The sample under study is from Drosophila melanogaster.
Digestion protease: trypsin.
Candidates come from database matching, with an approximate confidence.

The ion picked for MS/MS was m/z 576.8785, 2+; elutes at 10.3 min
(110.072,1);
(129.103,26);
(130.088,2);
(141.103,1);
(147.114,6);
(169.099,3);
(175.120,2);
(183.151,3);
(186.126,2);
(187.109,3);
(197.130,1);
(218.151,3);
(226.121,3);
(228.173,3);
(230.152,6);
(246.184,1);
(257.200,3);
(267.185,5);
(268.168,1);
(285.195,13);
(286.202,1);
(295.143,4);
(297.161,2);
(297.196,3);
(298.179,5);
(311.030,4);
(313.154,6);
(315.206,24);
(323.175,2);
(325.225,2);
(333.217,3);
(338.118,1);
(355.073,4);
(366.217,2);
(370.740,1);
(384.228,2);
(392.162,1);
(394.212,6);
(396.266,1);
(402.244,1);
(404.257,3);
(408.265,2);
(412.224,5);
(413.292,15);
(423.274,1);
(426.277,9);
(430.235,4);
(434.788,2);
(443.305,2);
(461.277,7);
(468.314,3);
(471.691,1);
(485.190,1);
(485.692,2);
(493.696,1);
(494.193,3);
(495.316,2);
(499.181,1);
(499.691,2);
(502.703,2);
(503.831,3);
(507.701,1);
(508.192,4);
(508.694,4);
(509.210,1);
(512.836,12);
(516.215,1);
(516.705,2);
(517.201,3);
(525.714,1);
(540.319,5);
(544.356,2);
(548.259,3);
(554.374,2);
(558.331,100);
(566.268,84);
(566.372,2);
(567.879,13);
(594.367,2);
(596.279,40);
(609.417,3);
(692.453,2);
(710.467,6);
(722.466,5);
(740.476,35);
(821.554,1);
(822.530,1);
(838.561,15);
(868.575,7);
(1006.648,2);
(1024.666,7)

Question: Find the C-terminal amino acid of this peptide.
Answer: K, that is, lysine.

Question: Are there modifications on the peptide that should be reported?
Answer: Modifications to report: none.

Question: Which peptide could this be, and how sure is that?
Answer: KGVKPVTKPAK
Confidence: 0.99

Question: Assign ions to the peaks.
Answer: 740.476 y7; 129.103 y1-H2O; 315.206 y3; 413.292 b4; 838.561 b8; 567.879 precursor-H2O²⁺; 285.195 b3; 512.836 y10²⁺; 426.277 y4-NH3; 1024.666 y10; 868.575 y8; 147.114 y1; 710.467 b7; 298.179 y3-NH3; 722.466 y7-H2O; 267.185 b3-H2O; 503.831 b10²⁺; 169.099 b2-NH3; 468.314 b9²⁺; 218.151 y2; 257.200 a3; 297.196 y3-H2O; 609.417 b6; 1006.648 b10; 434.788 y8²⁺; 544.356 y5; 130.088 y1-NH3; 186.126 b2; 443.305 y4; 692.453 b7-H2O; 325.225 VKP internal; 594.367 PVTKPA internal; 495.316 b10-NH3²⁺; 396.266 b4-NH3; 370.740 y7²⁺; 268.168 b3-NH3

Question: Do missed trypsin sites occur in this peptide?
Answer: 1 in total, after K1.